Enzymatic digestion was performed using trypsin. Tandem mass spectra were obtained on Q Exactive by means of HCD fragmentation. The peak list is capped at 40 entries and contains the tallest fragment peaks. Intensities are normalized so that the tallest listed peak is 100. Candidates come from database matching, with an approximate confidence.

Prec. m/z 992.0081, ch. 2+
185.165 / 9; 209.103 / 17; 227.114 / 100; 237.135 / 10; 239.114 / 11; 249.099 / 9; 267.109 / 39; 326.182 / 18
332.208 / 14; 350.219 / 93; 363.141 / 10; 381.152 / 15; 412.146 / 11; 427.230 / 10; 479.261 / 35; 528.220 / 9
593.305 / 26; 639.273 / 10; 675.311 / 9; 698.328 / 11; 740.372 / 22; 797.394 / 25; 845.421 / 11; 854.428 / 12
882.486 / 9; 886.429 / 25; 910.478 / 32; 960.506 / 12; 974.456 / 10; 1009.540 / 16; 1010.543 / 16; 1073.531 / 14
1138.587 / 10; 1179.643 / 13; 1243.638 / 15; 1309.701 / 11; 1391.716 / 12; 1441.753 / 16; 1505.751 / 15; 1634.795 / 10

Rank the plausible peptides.
VIHENFGIVEGLM[+15.9949]TTVHA (firm, 99%)

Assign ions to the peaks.
185.17 is a2, 209.10 is y2-H2O, 227.11 is y2, 237.14 is int(VH), 239.11 is int(HE-CO), 249.10 is int(HE-H2O), 267.11 is int(HE), 326.18 is y3, 332.21 is b3-H2O, 350.22 is b3, 363.14 is int(HEN-H2O), 381.15 is int(HEN), 427.23 is y4, 479.26 is b4, 528.22 is int(HENF), 593.31 is b5, 675.31 is y6, 740.37 is b6, 797.39 is b7, 845.42 is y8, 882.49 is a8, 910.48 is b8, 974.46 is y9, 1009.54 is b9, 1010.54 is b9 13C, 1073.53 is y10, 1138.59 is b10, 1179.64 is y12-CH4SO, 1243.64 is y12

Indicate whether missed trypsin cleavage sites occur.
None.

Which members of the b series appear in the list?
b3, b4, b5, b6, b7, b8, b9 and b10.

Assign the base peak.
The peak at m/z 227.114 is assigned to y2, which represents the last 2 residues (HA), charge 1+.